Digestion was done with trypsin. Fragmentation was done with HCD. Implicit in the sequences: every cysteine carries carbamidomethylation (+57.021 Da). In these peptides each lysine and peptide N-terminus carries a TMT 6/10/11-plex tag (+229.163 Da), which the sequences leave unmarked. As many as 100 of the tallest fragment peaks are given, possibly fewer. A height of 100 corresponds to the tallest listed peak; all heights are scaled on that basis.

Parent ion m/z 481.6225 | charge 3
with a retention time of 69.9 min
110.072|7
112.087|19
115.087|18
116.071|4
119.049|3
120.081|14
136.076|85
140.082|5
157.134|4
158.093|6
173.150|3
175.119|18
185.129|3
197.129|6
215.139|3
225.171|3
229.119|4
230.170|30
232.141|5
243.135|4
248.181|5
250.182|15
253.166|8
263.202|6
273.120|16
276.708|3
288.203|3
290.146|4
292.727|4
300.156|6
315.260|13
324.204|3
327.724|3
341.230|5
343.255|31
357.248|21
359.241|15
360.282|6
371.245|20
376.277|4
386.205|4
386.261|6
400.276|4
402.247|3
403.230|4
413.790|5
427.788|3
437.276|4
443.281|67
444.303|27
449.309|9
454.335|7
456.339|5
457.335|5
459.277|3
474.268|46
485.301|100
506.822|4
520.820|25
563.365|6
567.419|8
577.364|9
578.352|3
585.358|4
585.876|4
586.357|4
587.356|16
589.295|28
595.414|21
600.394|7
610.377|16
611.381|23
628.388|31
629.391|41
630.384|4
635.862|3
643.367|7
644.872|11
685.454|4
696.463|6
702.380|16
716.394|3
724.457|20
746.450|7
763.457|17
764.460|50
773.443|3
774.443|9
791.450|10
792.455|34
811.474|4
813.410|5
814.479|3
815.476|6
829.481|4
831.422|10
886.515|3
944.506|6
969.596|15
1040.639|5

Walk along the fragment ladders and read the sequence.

With m/z 481.6225 and charge 3+, the precursor has a neutral mass of 1441.846 Da.

Beginning at water plus a proton (19.018), read the y ions from the C-terminus:
y2 290.146: +271.128 = tentatively D + R, order unknown
y3 403.230: +113.084 = L/I
y4 474.268: +71.038 = A
y5 589.295: +115.027 = D
y6 702.380: +113.085 = L/I
y7 831.422: +129.042 = E
y8 944.506: +113.084 = L/I
From the end of the y ladder to the whole peptide (MH+): 498.35 = tentatively L/I + R, after taking off the terminal +229.16, order unknown

Here is the b series, read from the N-terminus and starting from a proton (1.007):
b1 343.255: +342.248 = L/I with the terminal +229.16
b? 969.596: +626.341 = an unassigned stretch
b? 1040.639: +71.043 = A
Step from the final b ion to the whole peptide (MH+ - H2O): 384.20 = an unassigned stretch

b 343.255 plus y 944.506 differs from the neutral mass plus two protons by 156.10 = R

So far the sequence reads LRLELDAL(271.128 Da), with masses in place of the unread parts. I and L are not distinguished.

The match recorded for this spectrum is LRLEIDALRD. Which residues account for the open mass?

271.128 = RD (calculated 271.128)
The whole peptide comes to 1441.846 Da, against 1441.846 measured.

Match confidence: 0.99
Interpreted peaks: immonium R-17 112.087, whole tag 230.170, b2^2 250.182, y2-17 273.120, y2 290.146, internal-IDA 300.156, a1 315.260, internal-ALR 341.230, b1 343.255, b4^2 371.245, y3-17 386.205, y3 403.230, b5^2 427.788, y4 474.268, b6^2 485.301, b7^2 520.820, b8^2 577.364, y5 589.295, b3-17 595.414, y6 702.380, b4-17 724.457, y7-18 813.410, y7 831.422, y8 944.506, b6 969.596, b7 1040.639